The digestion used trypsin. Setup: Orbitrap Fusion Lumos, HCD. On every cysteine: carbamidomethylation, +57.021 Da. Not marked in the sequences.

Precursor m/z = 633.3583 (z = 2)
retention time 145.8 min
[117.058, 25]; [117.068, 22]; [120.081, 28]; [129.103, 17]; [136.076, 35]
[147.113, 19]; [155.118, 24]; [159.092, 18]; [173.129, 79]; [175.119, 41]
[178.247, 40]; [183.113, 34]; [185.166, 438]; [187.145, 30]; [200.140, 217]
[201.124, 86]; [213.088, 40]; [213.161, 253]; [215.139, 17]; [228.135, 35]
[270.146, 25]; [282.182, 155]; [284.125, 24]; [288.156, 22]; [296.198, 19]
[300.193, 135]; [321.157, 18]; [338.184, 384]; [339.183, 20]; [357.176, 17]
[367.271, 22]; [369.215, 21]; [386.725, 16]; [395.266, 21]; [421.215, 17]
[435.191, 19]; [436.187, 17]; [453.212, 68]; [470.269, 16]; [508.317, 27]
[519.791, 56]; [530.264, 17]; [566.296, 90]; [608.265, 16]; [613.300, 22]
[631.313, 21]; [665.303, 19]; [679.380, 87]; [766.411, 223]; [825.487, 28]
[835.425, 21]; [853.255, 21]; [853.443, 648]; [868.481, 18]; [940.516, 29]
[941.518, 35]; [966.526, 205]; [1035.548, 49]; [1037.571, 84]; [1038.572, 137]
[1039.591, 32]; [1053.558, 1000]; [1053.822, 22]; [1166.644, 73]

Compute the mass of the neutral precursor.
Taking the proton mass 1.00728 off the m/z and then multiplying by 2 gives 1264.702 Da.

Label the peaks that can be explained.
* 175.119 = y1+
* 338.184 = y2+
* 453.212 = y3+
* 566.296 = y4+
* 679.380 = y5+
* 766.411 = y6+
* 853.443 = y7+
* 966.526 = y8+
* 1053.558 = y9+
* 1166.644 = y10+
* 213.161 = b2+
* 300.193 = b3+
* 321.157 = y2-NH3+
* 436.187 = y3-NH3+
* 1035.548 = y9-H2O+
* 282.182 = b3-H2O+
* 395.266 = b4-H2O+
* 185.166 = a2+
* 173.129 = int. LS-CO
* 183.113 = int. LS-H2O
* 201.124 = int. LS
* 270.146 = int. SLS-H2O
* 288.156 = int. SLS
* 136.076 = imm(Y)

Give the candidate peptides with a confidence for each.
VLSLSSLLDYR (prob. 0.99)